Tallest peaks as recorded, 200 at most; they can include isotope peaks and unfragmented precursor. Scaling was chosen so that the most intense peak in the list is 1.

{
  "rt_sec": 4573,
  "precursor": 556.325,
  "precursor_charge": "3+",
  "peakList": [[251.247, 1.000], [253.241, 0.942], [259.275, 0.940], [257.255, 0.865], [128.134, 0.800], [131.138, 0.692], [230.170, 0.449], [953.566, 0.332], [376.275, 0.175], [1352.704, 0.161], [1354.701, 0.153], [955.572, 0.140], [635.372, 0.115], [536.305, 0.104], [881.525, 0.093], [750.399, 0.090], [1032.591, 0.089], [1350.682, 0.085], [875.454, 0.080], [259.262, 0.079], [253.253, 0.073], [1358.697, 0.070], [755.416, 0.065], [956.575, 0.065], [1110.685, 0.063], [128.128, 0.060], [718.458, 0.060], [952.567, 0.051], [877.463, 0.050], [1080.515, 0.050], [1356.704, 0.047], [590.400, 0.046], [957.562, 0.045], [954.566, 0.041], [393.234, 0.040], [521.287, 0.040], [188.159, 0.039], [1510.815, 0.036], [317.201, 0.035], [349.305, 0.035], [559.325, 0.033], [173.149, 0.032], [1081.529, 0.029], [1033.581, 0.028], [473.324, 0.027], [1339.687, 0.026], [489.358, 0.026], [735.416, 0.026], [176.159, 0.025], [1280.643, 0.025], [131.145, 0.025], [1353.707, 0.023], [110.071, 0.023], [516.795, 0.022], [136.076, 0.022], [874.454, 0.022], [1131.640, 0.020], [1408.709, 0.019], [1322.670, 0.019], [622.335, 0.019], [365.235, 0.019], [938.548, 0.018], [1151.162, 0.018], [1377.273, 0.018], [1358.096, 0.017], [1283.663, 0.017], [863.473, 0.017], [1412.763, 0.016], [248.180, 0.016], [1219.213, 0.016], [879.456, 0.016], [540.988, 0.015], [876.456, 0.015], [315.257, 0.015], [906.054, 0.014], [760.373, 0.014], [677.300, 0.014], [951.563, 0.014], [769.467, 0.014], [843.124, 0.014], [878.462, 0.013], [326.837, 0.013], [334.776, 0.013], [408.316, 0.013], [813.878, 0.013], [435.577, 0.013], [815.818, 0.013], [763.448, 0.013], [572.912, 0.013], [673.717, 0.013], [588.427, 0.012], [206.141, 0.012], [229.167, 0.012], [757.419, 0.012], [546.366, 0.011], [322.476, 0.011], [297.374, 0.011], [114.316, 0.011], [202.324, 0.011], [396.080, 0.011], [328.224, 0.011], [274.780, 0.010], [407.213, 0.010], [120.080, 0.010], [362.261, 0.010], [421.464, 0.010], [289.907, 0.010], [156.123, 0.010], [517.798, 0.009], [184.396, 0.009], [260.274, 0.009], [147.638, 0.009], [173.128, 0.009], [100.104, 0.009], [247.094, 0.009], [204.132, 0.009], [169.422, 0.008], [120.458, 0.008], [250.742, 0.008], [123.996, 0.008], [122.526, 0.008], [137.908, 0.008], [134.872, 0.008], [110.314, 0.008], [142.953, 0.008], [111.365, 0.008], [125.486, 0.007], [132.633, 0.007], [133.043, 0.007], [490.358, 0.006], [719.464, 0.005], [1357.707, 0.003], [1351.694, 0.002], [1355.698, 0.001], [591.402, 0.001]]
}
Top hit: (tmt)-K(tmt)GC(cam)IDVC(cam)K(tmt) [highly likely]
Modifications: a TMT 6/10/11-plex tag on the N-terminus, a TMT 6/10/11-plex tag on K1, carbamidomethylation on C3, carbamidomethylation on C7 and a TMT 6/10/11-plex tag on K8
Elemental formula: C63[13C]12H130N15[15N]3O19S2
Calculated monoisotopic mass: 1665.9515 Da
Intensity explained: 28%
Bond coverage: 6 of 7
Source protein: Dynein heavy chain, axonemal (MGAL_10B002920, A0A8B6BVQ6)
Precursor neutral mass: 1665.953 Da
Peak labels: reporter ion 128.134, reporter ion 131.138, cleaved tag 230.170, y1 376.275, y3 635.372, y2 536.305, y4 750.399, b5 1032.591, reporter ion 128.128, y7 1080.515, reporter ion 131.145, b5++ 516.795, b6 1131.640, y5 863.473, imm. C(cam) 133.043

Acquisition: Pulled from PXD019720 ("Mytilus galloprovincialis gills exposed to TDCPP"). This sample is of Mytilus galloprovincialis origin. Experimental condition: run type: fraction series; material: gills; mixed conditions: control, solvent control (acetone) and TDCPP 10 µg/L at 7 and 28 days; extract: high pH reversed-phase peptide fraction; fraction: fraction 6. Peptides were generated by digestion with trypsin. MS used: LTQ Orbitrap Elite.